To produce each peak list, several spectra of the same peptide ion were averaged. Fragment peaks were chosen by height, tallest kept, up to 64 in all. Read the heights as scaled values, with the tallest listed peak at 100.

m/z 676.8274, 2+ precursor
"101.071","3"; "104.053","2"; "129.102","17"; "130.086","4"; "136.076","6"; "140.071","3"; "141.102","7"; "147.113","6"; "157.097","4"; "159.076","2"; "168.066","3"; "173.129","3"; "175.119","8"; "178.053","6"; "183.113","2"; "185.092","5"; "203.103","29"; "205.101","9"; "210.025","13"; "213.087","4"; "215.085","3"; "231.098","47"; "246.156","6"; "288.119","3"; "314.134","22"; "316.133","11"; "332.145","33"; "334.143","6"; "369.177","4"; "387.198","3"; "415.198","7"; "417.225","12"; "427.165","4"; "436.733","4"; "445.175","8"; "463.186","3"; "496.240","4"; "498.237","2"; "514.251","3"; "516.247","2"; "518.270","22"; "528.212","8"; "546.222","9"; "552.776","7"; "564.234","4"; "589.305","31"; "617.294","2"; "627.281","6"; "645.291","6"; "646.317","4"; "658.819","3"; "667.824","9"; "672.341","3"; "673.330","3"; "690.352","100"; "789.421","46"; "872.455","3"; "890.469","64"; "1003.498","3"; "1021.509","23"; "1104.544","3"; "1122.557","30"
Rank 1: TETMTVTATGNAR (0.99)
Theoretical neutral mass: 1351.6402 Da | Matched intensity: 79% | Cleavages seen: 10 of 12
Fragment ions:
* 175.119 = y1
* 246.156 = y2
* 417.225 = y4
* 518.270 = y5
* 589.305 = y6
* 690.352 = y7
* 789.421 = y8
* 890.469 = y9
* 1021.509 = y10
* 1122.557 = y11
* 231.098 = b2
* 332.145 = b3
* 463.186 = b4
* 564.234 = b5
* 672.341 = y7-H2O
* 673.330 = y7-NH3
* 872.455 = y9-H2O
* 436.733 = y9-H2O 2+
* 1003.498 = y10-H2O
* 1104.544 = y11-H2O
* 552.776 = y11-H2O 2+
* 617.294 = y12-H2O 2+
* 213.087 = b2-H2O
* 314.134 = b3-H2O
* 445.175 = b4-H2O
* 546.222 = b5-H2O
* 645.291 = b6-H2O
* 203.103 = a2
* 667.824 = precursor-H2O 2+
* 159.076 = int(TG)
* 316.133 = int(TMT-H2O)
* 334.143 = int(TMT)
* 104.053 = Imm-M

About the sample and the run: Sample: Escherichia coli. Which fragmentation method? HCD.